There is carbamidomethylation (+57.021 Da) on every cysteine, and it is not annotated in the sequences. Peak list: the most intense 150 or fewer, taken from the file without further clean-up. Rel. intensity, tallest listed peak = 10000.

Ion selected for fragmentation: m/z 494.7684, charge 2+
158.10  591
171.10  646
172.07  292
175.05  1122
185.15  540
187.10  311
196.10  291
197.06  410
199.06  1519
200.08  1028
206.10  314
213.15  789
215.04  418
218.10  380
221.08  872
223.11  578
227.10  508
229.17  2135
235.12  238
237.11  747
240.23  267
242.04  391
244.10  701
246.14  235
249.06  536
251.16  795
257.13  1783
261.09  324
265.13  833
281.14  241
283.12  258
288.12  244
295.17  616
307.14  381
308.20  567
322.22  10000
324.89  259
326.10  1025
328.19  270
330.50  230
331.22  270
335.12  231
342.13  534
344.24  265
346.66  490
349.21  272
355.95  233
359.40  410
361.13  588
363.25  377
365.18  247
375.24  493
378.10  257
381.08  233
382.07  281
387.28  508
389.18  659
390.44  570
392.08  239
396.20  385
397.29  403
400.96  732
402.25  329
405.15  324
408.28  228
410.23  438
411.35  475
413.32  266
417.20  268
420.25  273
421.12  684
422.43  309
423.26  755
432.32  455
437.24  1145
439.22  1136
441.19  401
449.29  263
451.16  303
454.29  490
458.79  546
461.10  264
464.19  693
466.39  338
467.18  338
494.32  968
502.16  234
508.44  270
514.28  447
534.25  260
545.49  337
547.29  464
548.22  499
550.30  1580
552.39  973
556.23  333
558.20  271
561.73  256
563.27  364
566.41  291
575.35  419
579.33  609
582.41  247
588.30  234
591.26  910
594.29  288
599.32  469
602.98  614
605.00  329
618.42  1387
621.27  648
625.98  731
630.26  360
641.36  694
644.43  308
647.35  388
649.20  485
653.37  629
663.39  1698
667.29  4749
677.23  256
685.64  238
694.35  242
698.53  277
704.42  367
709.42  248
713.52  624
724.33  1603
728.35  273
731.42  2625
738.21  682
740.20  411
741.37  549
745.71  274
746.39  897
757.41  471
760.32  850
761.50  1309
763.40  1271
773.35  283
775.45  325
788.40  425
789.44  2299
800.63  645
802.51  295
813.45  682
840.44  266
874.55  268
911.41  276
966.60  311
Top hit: TSHLIDFR
Est. probability: 99%
Error: +8.6 ppm; Backbone bonds with an ion: 5 of 7; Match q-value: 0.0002; Organism: Leishmania donovani; Observed mass: 987.522 Da; Order taken from the database: T1-H3
Fragment matches: {"171.10": "b2-H2O", "175.05": "y1", "322.22": "y2", "326.10": "b3", "437.24": "y3", "439.22": "b4", "534.25": "b5-H2O", "550.30": "y4", "552.39": "b5", "663.39": "y5", "667.29": "b6"}

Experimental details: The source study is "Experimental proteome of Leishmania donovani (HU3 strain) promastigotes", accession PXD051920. The sample analysed here came from Leishmania donovani. Experimental condition: strain: HU3; material: promastigote cells; time: mid-logarithmic growth phase; medium: RPMI with 10% fetal bovine serum and hemin. Proteins were cut into peptides with trypsin. Instrument used: LTQ Orbitrap Velos. Expect fragment mass errors of up to 0.5 m/z.